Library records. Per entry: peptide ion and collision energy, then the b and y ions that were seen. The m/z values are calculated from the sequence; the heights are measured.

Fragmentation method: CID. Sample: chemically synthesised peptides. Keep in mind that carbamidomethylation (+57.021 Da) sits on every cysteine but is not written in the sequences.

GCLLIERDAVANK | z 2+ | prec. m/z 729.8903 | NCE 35
m/z 218.06 (I 6) b2
m/z 261.16 (I 17) y2
m/z 331.14 (I 18) b3
m/z 332.19 (I 34) y3
m/z 387.22 (I 2) y7²⁺
m/z 421.73 (I 2) b7²⁺
m/z 431.26 (I 13) y4
m/z 444.23 (I 9) b4
m/z 502.30 (I 35) y5
m/z 508.28 (I 5) y9²⁺
m/z 557.31 (I 9) b5
m/z 564.30 (I 8) b10²⁺
m/z 564.82 (I 8) y10²⁺
m/z 617.33 (I 10) y6
m/z 621.36 (I 14) y11²⁺
m/z 656.84 (I 5) b12²⁺
m/z 686.35 (I 16) b6
m/z 773.43 (I 22) y7
m/z 842.46 (I 7) b7
m/z 902.47 (I 40) y8
m/z 957.48 (I 60) b8
m/z 1015.55 (I 29) y9
m/z 1028.52 (I 29) b9
m/z 1127.59 (I 100) b10
m/z 1128.64 (I 54) y10
m/z 1198.62 (I 71) b11
m/z 1241.72 (I 3) y11
m/z 1312.67 (I 34) b12

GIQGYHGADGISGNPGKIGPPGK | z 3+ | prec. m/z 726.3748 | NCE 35
m/z 204.13 (I 1) y2
m/z 228.13 (I 1) y5²⁺
m/z 299.17 (I 6) b3
m/z 301.19 (I 8) y3
m/z 356.19 (I 3) b4
m/z 357.17 (I 2) b7²⁺
m/z 377.23 (I 1) y8²⁺
m/z 398.24 (I 17) y4
m/z 425.76 (I 47) y9²⁺
m/z 450.20 (I 2) b9²⁺
m/z 455.26 (I 26) y5
m/z 478.71 (I 3) b10²⁺
m/z 482.78 (I 5) y10²⁺
m/z 511.29 (I 9) y11²⁺
m/z 519.26 (I 6) b5
m/z 535.26 (I 3) b11²⁺
m/z 554.81 (I 25) y12²⁺
m/z 568.35 (I 20) y6
m/z 578.77 (I 4) b12²⁺
m/z 607.28 (I 7) b13²⁺
m/z 611.35 (I 5) y13²⁺
m/z 639.86 (I 39) y14²⁺
m/z 656.32 (I 20) b6
m/z 664.30 (I 100) b14²⁺
m/z 696.44 (I 13) y7
m/z 697.38 (I 9) y15²⁺
m/z 713.34 (I 8) b7
m/z 732.89 (I 6) y16²⁺
m/z 753.46 (I 13) y8
m/z 761.40 (I 43) y17²⁺
m/z 784.37 (I 6) b8
m/z 805.39 (I 3) b17²⁺
m/z 829.93 (I 71) y18²⁺
m/z 850.51 (I 73) y9
m/z 861.93 (I 15) b18²⁺
m/z 890.44 (I 14) b19²⁺
m/z 899.40 (I 22) b9
m/z 911.47 (I 21) y19²⁺
m/z 938.97 (I 4) b20²⁺
m/z 939.98 (I 86) y20²⁺
m/z 956.42 (I 15) b10
m/z 964.56 (I 8) y10
m/z 987.50 (I 4) b21²⁺
m/z 1004.01 (I 8) y21²⁺
m/z 1021.58 (I 11) y11
m/z 1060.55 (I 1) y22²⁺
m/z 1069.51 (I 30) b11
m/z 1108.61 (I 15) y12
m/z 1156.54 (I 6) b12
m/z 1213.56 (I 8) b13
m/z 1221.69 (I 1) y13
m/z 1278.72 (I 5) y14
m/z 1327.60 (I 23) b14
m/z 1393.74 (I 1) y15
m/z 1424.66 (I 1) b15
m/z 1464.78 (I 1) y16
m/z 1481.68 (I 1) b16
m/z 1658.86 (I 1) y18
m/z 1779.88 (I 1) b19

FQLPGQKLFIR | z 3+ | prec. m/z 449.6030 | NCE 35
m/z 175.12 (I 2) y1
m/z 218.14 (I 1) y3²⁺
m/z 274.68 (I 4) y4²⁺
m/z 276.13 (I 100) b2
m/z 288.20 (I 5) y2
m/z 338.73 (I 3) y5²⁺
m/z 389.22 (I 28) b3
m/z 402.76 (I 1) y6²⁺
m/z 435.27 (I 20) y3
m/z 486.27 (I 1) b4
m/z 530.30 (I 1) b9²⁺
m/z 536.34 (I 13) y9²⁺
m/z 543.29 (I 2) b5
m/z 548.36 (I 18) y4
m/z 586.84 (I 1) b10²⁺
m/z 600.37 (I 27) y10²⁺
m/z 671.35 (I 4) b6
m/z 676.45 (I 4) y5
m/z 799.45 (I 1) b7
m/z 804.51 (I 1) y6
m/z 861.53 (I 2) y7
m/z 912.53 (I 1) b8
m/z 958.58 (I 1) y8
m/z 1059.60 (I 1) b9
m/z 1071.67 (I 1) y9

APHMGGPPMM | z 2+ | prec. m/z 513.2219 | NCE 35
m/z 150.06 (I 3) y1
m/z 169.10 (I 1) b2
m/z 247.61 (I 1) b5²⁺
m/z 276.12 (I 4) b6²⁺
m/z 281.10 (I 3) y2
m/z 306.16 (I 3) b3
m/z 324.65 (I 10) b7²⁺
m/z 373.18 (I 25) b8²⁺
m/z 378.15 (I 6) y3
m/z 429.18 (I 2) y8²⁺
m/z 437.20 (I 6) b4
m/z 438.70 (I 100) b9²⁺
m/z 475.20 (I 8) y4
m/z 477.70 (I 2) y9²⁺
m/z 494.22 (I 3) b5
m/z 532.23 (I 2) y5
m/z 551.24 (I 6) b6
m/z 589.25 (I 5) y6
m/z 648.29 (I 8) b7
m/z 720.29 (I 3) y7
m/z 745.35 (I 4) b8
m/z 857.35 (I 1) y8
m/z 876.39 (I 23) b9

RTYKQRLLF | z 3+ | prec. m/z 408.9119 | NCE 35
m/z 129.58 (I 4) b2²⁺
m/z 166.09 (I 18) y1
m/z 211.11 (I 1) b3²⁺
m/z 258.16 (I 2) b2
m/z 275.16 (I 1) b4²⁺
m/z 279.17 (I 4) y2
m/z 339.19 (I 12) b5²⁺
m/z 392.25 (I 1) y3
m/z 402.76 (I 1) y6²⁺
m/z 417.24 (I 10) b6²⁺
m/z 421.22 (I 10) b3
m/z 473.78 (I 23) b7²⁺
m/z 484.29 (I 1) y7²⁺
m/z 530.32 (I 100) b8²⁺
m/z 534.81 (I 1) y8²⁺
m/z 548.36 (I 6) y4
m/z 549.31 (I 11) b4
m/z 676.41 (I 10) y5
m/z 677.37 (I 4) b5
m/z 804.51 (I 1) y6
m/z 833.47 (I 1) b6
m/z 967.57 (I 1) y7
m/z 1068.62 (I 1) y8

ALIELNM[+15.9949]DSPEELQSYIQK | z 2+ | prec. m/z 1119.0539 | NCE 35
m/z 388.26 (I 16) y3
m/z 427.26 (I 7) b4
m/z 540.34 (I 8) b5
m/z 551.32 (I 12) y4
m/z 638.35 (I 45) y5
m/z 654.38 (I 4) b6
m/z 661.34 (I 1) y11²⁺
m/z 766.41 (I 33) y6
m/z 792.37 (I 2) y13²⁺
m/z 801.42 (I 11) b7
m/z 849.39 (I 6) y14²⁺
m/z 879.49 (I 39) y7
m/z 905.93 (I 18) y15²⁺
m/z 916.44 (I 24) b8
m/z 970.45 (I 24) y16²⁺
m/z 1003.48 (I 36) b9
m/z 1008.54 (I 23) y8
m/z 1026.99 (I 24) y17²⁺
m/z 1083.54 (I 2) y18²⁺
m/z 1100.53 (I 4) b10
m/z 1137.58 (I 3) y9
m/z 1229.57 (I 11) b11
m/z 1234.63 (I 100) y10
m/z 1321.66 (I 47) y11
m/z 1358.61 (I 19) b12
m/z 1436.69 (I 37) y12
m/z 1471.70 (I 22) b13
m/z 1583.73 (I 20) y13
m/z 1599.76 (I 24) b14
m/z 1686.79 (I 6) b15
m/z 1697.77 (I 25) y14
m/z 1810.85 (I 7) y15
m/z 1849.85 (I 13) b16
m/z 1939.90 (I 2) y16
m/z 1962.94 (I 13) b17

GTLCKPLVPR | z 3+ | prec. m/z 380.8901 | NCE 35
m/z 242.67 (I 1) y4²⁺
m/z 329.17 (I 82) b6²⁺
m/z 355.24 (I 13) y6²⁺
m/z 385.72 (I 3) b7²⁺
m/z 432.19 (I 7) b4
m/z 484.32 (I 12) y4
m/z 491.80 (I 100) y8²⁺
m/z 542.32 (I 5) y9²⁺
m/z 560.29 (I 3) b5
m/z 581.38 (I 22) y5
m/z 657.34 (I 1) b6
m/z 709.47 (I 1) y6
m/z 770.42 (I 2) b7
m/z 869.49 (I 1) b8
m/z 869.50 (I 1) y7

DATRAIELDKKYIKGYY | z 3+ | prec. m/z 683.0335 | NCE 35
m/z 222.61 (I 1) b4²⁺
m/z 258.13 (I 1) b5²⁺
m/z 288.12 (I 1) b3
m/z 314.67 (I 1) b6²⁺
m/z 322.18 (I 1) y5²⁺
m/z 345.14 (I 5) y2
m/z 379.20 (I 1) b7²⁺
m/z 402.17 (I 2) y3
m/z 403.71 (I 1) y6²⁺
m/z 435.74 (I 2) b8²⁺
m/z 444.22 (I 3) b4
m/z 493.25 (I 1) b9²⁺
m/z 515.26 (I 4) b5
m/z 530.26 (I 16) y4
m/z 531.80 (I 51) y8²⁺
m/z 557.30 (I 2) b10²⁺
m/z 589.32 (I 4) y9²⁺
m/z 621.35 (I 23) b11²⁺
m/z 628.34 (I 15) b6
m/z 643.34 (I 13) y5
m/z 645.86 (I 22) y10²⁺
m/z 702.88 (I 7) b12²⁺
m/z 710.38 (I 2) y11²⁺
m/z 757.38 (I 40) b7
m/z 759.42 (I 41) b13²⁺
m/z 766.92 (I 3) y12²⁺
m/z 802.44 (I 2) y13²⁺
m/z 806.41 (I 33) y6
m/z 823.47 (I 39) b14²⁺
m/z 851.98 (I 11) b15²⁺
m/z 870.47 (I 28) b8
m/z 880.49 (I 1) y14²⁺
m/z 933.51 (I 9) b16²⁺
m/z 934.50 (I 41) y7
m/z 966.53 (I 3) y16²⁺
m/z 985.49 (I 100) b9
m/z 1062.60 (I 2) y8
m/z 1113.59 (I 18) b10
m/z 1177.63 (I 2) y9
m/z 1241.68 (I 1) b11
m/z 1290.71 (I 1) y10
m/z 1404.75 (I 1) b12
m/z 1419.75 (I 1) y11
m/z 1517.83 (I 1) b13

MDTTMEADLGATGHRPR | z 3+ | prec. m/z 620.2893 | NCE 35
m/z 175.12 (I 1) y1
m/z 214.64 (I 1) y3²⁺
m/z 247.07 (I 8) b2
m/z 272.17 (I 1) y2
m/z 283.17 (I 1) y4²⁺
m/z 311.68 (I 1) y5²⁺
m/z 348.12 (I 3) b3
m/z 362.20 (I 1) y6²⁺
m/z 397.72 (I 1) y7²⁺
m/z 426.23 (I 3) y8²⁺
m/z 428.27 (I 1) y3
m/z 449.17 (I 2) b4
m/z 482.78 (I 11) y9²⁺
m/z 540.29 (I 6) y10²⁺
m/z 565.33 (I 1) y4
m/z 575.81 (I 11) y11²⁺
m/z 580.21 (I 4) b5
m/z 622.35 (I 1) y5
m/z 640.33 (I 46) y12²⁺
m/z 705.85 (I 60) y13²⁺
m/z 709.25 (I 2) b6
m/z 716.30 (I 1) b14²⁺
m/z 780.29 (I 1) b7
m/z 794.35 (I 1) b15²⁺
m/z 794.44 (I 1) y7
m/z 806.90 (I 100) y15²⁺
m/z 842.87 (I 1) b16²⁺
m/z 895.32 (I 1) b8
m/z 964.54 (I 1) y9
m/z 1008.40 (I 1) b9
m/z 1065.42 (I 1) b10
m/z 1136.46 (I 1) b11
m/z 1150.61 (I 1) y11

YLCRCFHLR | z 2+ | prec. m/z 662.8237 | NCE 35
m/z 277.15 (I 8) b2
m/z 288.20 (I 30) y2
m/z 297.15 (I 4) b4²⁺
m/z 377.16 (I 12) b5²⁺
m/z 425.26 (I 20) y3
m/z 437.19 (I 36) b3
m/z 519.23 (I 94) b7²⁺
m/z 524.75 (I 11) y7²⁺
m/z 572.33 (I 44) y4
m/z 581.29 (I 29) y8²⁺
m/z 593.29 (I 46) b4
m/z 732.36 (I 73) y5
m/z 753.32 (I 14) b5
m/z 888.46 (I 6) y6
m/z 900.39 (I 56) b6
m/z 1037.44 (I 32) b7
m/z 1150.53 (I 100) b8

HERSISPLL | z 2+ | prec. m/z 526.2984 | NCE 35
m/z 245.19 (I 2) y2
m/z 255.62 (I 1) b4²⁺
m/z 267.11 (I 3) b2
m/z 312.17 (I 1) b5²⁺
m/z 342.24 (I 14) y3
m/z 355.68 (I 4) b6²⁺
m/z 393.25 (I 1) y7²⁺
m/z 404.21 (I 24) b7²⁺
m/z 423.21 (I 1) b3
m/z 429.27 (I 6) y4
m/z 457.77 (I 1) y8²⁺
m/z 460.75 (I 100) b8²⁺
m/z 510.24 (I 1) b4
m/z 542.35 (I 1) y5
m/z 623.33 (I 10) b5
m/z 629.39 (I 1) y6
m/z 710.36 (I 18) b6
m/z 785.49 (I 7) y7
m/z 807.41 (I 1) b7
m/z 914.53 (I 6) y8
m/z 920.49 (I 5) b8